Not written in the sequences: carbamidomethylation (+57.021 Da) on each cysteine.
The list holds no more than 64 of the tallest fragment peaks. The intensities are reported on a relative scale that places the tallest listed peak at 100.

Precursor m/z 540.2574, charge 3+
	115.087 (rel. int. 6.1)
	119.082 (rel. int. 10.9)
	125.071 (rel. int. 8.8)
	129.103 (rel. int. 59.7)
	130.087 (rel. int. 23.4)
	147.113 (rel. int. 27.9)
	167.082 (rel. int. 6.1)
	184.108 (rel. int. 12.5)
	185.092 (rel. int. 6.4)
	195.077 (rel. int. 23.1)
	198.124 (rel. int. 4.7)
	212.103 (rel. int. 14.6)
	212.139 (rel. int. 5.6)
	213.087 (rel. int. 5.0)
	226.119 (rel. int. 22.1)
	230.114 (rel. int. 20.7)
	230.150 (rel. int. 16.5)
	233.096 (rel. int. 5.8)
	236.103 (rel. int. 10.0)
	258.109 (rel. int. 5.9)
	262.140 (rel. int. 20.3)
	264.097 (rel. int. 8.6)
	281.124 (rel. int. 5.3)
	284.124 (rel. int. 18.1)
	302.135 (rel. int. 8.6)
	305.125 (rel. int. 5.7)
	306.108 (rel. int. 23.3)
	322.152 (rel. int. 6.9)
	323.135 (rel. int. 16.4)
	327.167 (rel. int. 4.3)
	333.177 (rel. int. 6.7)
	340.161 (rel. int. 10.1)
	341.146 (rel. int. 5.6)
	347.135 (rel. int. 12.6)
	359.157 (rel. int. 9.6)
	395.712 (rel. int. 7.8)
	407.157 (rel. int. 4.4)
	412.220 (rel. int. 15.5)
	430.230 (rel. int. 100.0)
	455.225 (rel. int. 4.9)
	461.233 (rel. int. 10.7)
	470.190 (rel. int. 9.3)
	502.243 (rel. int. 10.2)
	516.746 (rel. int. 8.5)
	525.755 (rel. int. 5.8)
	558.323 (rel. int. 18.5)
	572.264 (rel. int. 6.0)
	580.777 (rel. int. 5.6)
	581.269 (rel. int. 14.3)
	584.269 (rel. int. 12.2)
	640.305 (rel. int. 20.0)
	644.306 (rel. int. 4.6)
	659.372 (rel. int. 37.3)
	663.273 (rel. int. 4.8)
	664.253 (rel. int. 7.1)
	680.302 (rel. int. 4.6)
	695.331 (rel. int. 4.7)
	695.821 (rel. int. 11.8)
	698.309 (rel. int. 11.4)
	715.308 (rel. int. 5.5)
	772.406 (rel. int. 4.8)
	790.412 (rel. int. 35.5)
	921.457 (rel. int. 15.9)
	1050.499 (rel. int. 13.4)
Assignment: NPQTQEMMTKPADK
Conf.: 99%
Mods: none | Elemental formula: C66H111N19O24S2 | Theoretical neutral mass: 1617.7491 Da | Precursor error: +0.8 ppm | Share of listed intensity explained: 82% | From protein: Histone family protein DNA-binding protein (Pden_0405, A1AZ25) | Organism: Paracoccus denitrificans | Observed mass: 1617.750 Da
What each peak is:
129.10 y1-H2O
130.09 y1-NH3
147.11 y1
184.11 a2
195.08 b2-NH3
198.12 internal PQ-CO
212.10 b2
212.14 internal TK-H2O
226.12 internal PQ
230.11 internal QT
230.15 internal TK
233.10 internal MT
258.11 internal QE
262.14 y2
284.12 internal PAD
322.15 b3-H2O
323.14 b3-NH3
327.17 internal PQT
333.18 y3
340.16 b3
341.15 internal TQE-H2O
359.16 internal TQE
395.71 y7^2+
412.22 y4-H2O
430.23 y4
455.23 internal PQTQ
461.23 y8^2+
502.24 y13^3+
516.75 y9-H2O^2+
525.76 y9^2+
558.32 y5
580.78 y10-H2O^2+
581.27 y10-NH3^2+
584.27 internal PQTQE
640.31 y11^2+
659.37 y6
680.30 b6-H2O
695.33 y12-H2O^2+
695.82 y12-NH3^2+
698.31 b6
715.31 internal PQTQEM
772.41 y7-H2O
790.41 y7
921.46 y8
1050.50 y9

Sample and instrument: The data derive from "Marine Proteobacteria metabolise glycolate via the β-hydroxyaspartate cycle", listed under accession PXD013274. Origin (species): Paracoccus denitrificans PD1222. The sample: strain: PD1222; material: cells; time: mid-exponential phase; extract: SDS lysate, tryptic peptides (SP3). Cleavage enzyme: trypsin. MS used: Q Exactive.